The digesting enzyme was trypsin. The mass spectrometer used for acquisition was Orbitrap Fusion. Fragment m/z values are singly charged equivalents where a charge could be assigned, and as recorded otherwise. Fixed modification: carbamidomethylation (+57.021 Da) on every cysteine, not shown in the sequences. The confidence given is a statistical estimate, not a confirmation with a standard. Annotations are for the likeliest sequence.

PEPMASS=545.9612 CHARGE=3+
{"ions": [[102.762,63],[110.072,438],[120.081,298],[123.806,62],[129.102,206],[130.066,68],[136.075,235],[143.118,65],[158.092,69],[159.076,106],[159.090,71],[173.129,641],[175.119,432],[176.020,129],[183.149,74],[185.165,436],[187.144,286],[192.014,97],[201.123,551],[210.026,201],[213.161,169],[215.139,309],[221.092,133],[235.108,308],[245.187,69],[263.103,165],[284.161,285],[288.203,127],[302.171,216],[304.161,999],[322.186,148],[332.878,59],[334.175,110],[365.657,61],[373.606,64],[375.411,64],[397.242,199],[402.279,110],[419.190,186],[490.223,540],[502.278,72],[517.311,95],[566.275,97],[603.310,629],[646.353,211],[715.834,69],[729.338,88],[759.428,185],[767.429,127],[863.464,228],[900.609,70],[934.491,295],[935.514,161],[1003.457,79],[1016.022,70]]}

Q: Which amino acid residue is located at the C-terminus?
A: R = arginine.

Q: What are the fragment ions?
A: y1 = 175.119; y2 = 304.161; y3 = 419.190; y4 = 490.223; y5 = 603.310; y9 = 1003.457; b2 = 213.161; b8 = 863.464; b9 = 934.491; y1-NH3 = 158.092; a2 = 185.165; LAH internal = 322.186; imm. H = 110.072

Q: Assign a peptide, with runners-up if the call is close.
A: VLLAHVDDAVLADER (high, 99%)

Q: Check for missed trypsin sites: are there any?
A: None present.

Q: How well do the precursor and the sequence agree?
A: Referenced to the computed m/z of 545.9615, the error is -0.6 ppm.

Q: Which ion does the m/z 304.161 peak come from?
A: m/z 304.161, ion y2, the last 2 residues (ER), charge 1+.

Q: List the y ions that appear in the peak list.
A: y1, y2, y3, y4, y5 and y9.